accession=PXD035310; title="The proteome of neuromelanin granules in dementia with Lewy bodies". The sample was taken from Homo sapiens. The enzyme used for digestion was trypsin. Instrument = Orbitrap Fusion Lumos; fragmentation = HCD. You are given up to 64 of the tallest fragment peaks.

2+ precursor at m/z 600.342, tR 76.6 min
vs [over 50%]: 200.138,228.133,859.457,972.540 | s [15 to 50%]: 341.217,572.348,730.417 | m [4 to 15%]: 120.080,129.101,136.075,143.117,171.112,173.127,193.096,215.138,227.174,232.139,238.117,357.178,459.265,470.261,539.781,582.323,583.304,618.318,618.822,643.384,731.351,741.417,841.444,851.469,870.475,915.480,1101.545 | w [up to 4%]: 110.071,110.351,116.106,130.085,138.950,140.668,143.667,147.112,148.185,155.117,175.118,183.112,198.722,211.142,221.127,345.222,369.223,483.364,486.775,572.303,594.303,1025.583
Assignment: (cam)-GLIESALNLGR - 65%; else something else - 35%
Neutral mass: 1198.669 Da
Ion assignments: internal LG-CO = 143.117; internal LG = 171.112; y1+ = 175.118; a2+ = 200.138; internal LI = 227.174; b2+ = 228.133; y2+ = 232.139; b3+ = 341.217; y3+ = 345.222; y4+ = 459.265; b4+ = 470.261; y9++ = 486.775; y5+ = 572.348; y6+ = 643.384; y7+ = 730.417; b7+ = 741.417; y8-H2O+ = 841.444; y8+ = 859.457; y9+ = 972.540